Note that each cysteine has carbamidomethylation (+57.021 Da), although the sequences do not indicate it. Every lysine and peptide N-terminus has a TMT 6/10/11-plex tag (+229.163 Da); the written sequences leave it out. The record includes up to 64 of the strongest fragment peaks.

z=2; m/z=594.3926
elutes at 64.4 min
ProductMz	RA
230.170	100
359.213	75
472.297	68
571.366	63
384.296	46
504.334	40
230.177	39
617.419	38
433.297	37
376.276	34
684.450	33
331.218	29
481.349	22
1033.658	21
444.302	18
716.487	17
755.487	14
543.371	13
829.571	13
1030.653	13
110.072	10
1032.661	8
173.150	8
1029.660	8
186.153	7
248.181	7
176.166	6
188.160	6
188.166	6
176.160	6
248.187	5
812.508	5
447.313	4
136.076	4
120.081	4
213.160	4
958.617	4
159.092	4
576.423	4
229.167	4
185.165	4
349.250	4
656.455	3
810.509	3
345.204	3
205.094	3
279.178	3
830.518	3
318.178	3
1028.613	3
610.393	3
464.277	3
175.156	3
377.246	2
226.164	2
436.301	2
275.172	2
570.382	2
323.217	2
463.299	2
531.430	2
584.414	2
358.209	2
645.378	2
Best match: ELVLAGK
Assignment confidence: secure
Modifications: only the fixed ones
Explained intensity: 67%
Bond coverage: 6 of 6
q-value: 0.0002
From protein: Dynactin subunit 4 (DCTN4, Q9UJW0)
Precursor neutral mass: 1186.771 Da
Order taken from the database: none
Peak labels: y1 (376.276), y2 (433.297), y3 (504.334), y4 (617.419), y5 (716.487), y6 (829.571), b1 (359.213), b2 (472.297), b3 (571.366), b4 (684.450), b5 (755.487), b6 (812.508), a1 (331.218), a2 (444.302), a3 (543.371), a4 (656.455), int(LV-CO) (185.165), int(LV) (213.160), whole tag (230.170)

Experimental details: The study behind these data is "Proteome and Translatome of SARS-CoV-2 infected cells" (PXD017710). The sample analysed here came from Homo sapiens. Experimental condition: run type: fraction series; material: cells; fraction: 5. The digestion used trypsin. The measurements used Q Exactive HF as the mass spectrometer and HCD for fragmentation.